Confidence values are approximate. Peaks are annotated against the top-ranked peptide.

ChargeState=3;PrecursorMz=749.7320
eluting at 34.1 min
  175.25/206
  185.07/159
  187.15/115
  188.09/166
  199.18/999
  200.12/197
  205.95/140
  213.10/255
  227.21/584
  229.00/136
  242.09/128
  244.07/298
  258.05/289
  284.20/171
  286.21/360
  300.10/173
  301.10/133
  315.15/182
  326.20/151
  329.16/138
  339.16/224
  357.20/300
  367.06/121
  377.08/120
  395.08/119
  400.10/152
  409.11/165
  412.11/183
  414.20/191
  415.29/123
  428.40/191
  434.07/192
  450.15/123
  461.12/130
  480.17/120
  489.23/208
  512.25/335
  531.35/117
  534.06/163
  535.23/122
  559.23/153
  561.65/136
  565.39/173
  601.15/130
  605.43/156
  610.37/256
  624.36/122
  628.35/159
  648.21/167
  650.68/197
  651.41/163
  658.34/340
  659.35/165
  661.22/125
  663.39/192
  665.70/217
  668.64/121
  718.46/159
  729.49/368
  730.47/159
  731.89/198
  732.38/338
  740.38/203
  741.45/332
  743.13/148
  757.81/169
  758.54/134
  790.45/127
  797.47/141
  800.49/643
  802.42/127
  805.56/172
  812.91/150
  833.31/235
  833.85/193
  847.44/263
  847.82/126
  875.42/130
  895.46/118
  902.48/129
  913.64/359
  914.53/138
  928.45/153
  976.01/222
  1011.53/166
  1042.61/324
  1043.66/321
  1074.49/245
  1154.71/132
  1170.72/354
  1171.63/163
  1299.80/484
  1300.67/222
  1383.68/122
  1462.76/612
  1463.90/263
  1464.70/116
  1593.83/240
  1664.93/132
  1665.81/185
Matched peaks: {"175.25": "y1 +R", "658.34": "y5", "729.49": "y6 +A", "800.49": "y7 +A", "913.64": "y8 +L", "1042.61": "y9 +E", "1170.72": "y10 +Q", "1299.80": "y11 +E", "1462.76": "y12 +Y", "732.38": "y12²⁺", "1593.83": "y13 +M", "797.47": "y13²⁺", "1664.93": "y14 +A", "227.21": "b2 +LI", "286.21": "y2-NH3", "565.39": "b6-H2O", "199.18": "a2", "650.68": "y11²⁺ or y17³⁺", "659.35": "y5+i", "730.47": "y6+i", "914.53": "y8+i", "1171.63": "y10+i", "1300.67": "y11+i", "1463.90": "y12+i"}
Matches:
- LIADGLAMYEQELAAQINKR - 99%
Chemical formula: C98H163N27O31S | Theoretical neutral mass: 2246.1729 Da | Precursor mass error: +0.6 ppm

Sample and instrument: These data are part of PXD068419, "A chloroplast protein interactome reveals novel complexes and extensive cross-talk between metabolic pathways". Organism: Chlamydomonas reinhardtii. Affinity purification-mass spectrometry of Venus-3xFLAG-tagged chloroplast proteins in Chlamydomonas reinhardtii was used to map chloroplast protein-protein interactions. Each tagged bait line was purified twice from independently grown cultures, and co-purifying proteins were identified by LC-MS/MS. Sample conditions: material: cells; genotype: expressing Venus-3xFLAG-tagged chloroplast protein; treatment: anti-FLAG affinity purification; medium: TP medium, air bubbling, 150 umol photons m-2 s-1 light; extract: FLAG pull-down eluate, in-gel tryptic digest. Enzyme used for proteolysis: trypsin. Recorded on Orbitrap Fusion Lumos. Fragment m/z values are accurate only to about 0.5.